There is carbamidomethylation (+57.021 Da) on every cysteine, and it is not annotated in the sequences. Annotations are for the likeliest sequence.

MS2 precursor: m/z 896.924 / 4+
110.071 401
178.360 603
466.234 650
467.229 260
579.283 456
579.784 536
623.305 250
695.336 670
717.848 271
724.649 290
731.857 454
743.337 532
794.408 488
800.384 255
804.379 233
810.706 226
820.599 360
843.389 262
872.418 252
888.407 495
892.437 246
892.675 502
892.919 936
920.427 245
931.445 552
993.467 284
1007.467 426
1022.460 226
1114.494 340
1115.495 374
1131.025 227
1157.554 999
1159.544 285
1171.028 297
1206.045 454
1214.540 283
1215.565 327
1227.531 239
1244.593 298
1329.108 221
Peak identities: y3 (467.229), y5 (695.336), y6 (794.408), y7 (931.445), y7^2+ (466.234), y9 (1157.554), y9^2+ (579.283), y10 (1244.593), y17^2+ (993.467), y24^3+ (920.427), b12^2+ (731.857), b13^2+ (800.384), b15^2+ (892.919), b19^2+ (1114.494), b19^3+ (743.337), b20^2+ (1171.028), b21^2+ (1214.540), b21-NH3^2+ (1206.045), precursor-H2O^4+ (892.437), precursor-NH3^4+ (892.675), imm. H (110.071), y9^2+ 13C (579.784)
Interpretation: YRQQLHGQEQGHHGQEEQGLSPEHVEVYER
Probability: 90%
Modifications: none
Elemental formula: C152H226N50O52
Intensity explained: 65%
Bond coverage: 11 of 29
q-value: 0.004
Organism: Homo sapiens
Cleavage: one end was not made by the enzyme
Order taken from the database: Y1-H6, G7-H12, G14-Q15, E16-G19, P22-E23, E26-V27, Y28-R30

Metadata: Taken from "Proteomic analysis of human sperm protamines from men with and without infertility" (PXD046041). Material from Homo sapiens was analysed. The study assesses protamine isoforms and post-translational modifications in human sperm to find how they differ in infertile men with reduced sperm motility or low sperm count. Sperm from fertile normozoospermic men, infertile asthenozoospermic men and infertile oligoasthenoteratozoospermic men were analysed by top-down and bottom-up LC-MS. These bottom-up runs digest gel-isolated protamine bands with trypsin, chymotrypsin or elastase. Conditions of this sample: material: sperm; extract: acid-extracted protamines, gel bands of protamine 1 and 2. Proteolytic enzyme: trypsin. The data come from Orbitrap Fusion Lumos.